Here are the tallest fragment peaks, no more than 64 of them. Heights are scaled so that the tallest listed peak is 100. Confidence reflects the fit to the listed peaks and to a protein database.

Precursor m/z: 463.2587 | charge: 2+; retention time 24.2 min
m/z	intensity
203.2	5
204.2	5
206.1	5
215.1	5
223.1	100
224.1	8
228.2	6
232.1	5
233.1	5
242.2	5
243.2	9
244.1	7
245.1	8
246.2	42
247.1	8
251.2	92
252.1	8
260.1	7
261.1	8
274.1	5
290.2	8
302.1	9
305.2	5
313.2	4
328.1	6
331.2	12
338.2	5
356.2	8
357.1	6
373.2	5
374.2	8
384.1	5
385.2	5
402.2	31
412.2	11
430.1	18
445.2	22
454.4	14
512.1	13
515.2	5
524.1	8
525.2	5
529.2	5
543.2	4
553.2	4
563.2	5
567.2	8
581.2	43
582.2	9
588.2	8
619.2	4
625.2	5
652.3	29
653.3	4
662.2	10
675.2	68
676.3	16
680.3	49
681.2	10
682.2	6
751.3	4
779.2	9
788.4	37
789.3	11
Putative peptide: HLSGEGVVK (prob. 0.99)
Molecular formula: C40H68N12O13
Intensity explained: 68%
Bonds covered: 7 of 8
Organism: Bacillus subtilis
Ion assignments: [(246.2, "y2"), (402.2, "y4"), (588.2, "y6"), (675.2, "y7"), (788.4, "y8"), (251.2, "b2"), (524.1, "b5"), (581.2, "b6"), (680.3, "b7"), (779.2, "b8"), (228.2, "y2-H2O"), (328.1, "y3-NH3"), (385.2, "y4-NH3"), (233.1, "b2-H2O"), (563.2, "b6-H2O"), (662.2, "b7-H2O"), (223.1, "a2"), (652.3, "a7"), (454.4, "precursor-H2O²⁺"), (582.2, "b6 M+1"), (676.3, "y7 M+1"), (681.2, "b7 M+1"), (789.3, "y8 M+1")]

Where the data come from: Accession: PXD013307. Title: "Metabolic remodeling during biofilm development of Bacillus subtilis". Species: Bacillus subtilis subsp. subtilis NCIB 3610 = ATCC 6051 = DSM 10. Enzyme used for proteolysis: trypsin. Precursors were fragmented using HCD. Fragments were measured at unit resolution, so match them within 0.5 m/z.